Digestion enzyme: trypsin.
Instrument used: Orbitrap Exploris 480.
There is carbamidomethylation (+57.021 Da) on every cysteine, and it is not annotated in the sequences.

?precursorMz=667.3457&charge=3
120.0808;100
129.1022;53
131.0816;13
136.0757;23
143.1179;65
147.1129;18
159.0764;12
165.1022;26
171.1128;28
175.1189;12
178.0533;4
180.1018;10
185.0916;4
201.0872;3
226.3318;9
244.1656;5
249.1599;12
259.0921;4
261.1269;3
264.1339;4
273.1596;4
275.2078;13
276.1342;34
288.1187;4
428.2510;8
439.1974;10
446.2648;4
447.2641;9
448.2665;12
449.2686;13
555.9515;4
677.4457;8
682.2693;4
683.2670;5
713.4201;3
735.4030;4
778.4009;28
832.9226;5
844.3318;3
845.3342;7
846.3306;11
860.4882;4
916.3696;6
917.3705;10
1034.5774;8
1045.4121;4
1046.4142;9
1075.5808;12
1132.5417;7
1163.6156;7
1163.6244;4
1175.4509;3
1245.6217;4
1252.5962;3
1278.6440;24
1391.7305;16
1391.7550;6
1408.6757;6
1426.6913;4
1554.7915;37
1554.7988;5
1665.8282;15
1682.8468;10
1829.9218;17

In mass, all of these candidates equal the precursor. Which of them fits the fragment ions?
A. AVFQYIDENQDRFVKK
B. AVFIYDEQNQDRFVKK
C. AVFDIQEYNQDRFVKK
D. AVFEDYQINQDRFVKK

Chosen: A (AVFQYIDENQDRFVKK).

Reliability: very strong, 99%
Fragment annotation: 120.0808 -> imm(F); 129.1022 -> y1-18; 136.0757 -> imm(Y); 143.1179 -> a2; 147.1129 -> y1; 171.1128 -> b2; 275.2078 -> y2; 276.1342 -> int. FQ; 439.1974 -> int. FQY; 677.4457 -> y5; 832.9226 -> y13-18^2+; 1034.5774 -> y8; 1163.6156 -> y9; 1278.6440 -> y10; 1391.7305 -> y11; 1554.7915 -> y12; 1665.8282 -> y13-17; 1682.8468 -> y13; 1829.9218 -> y14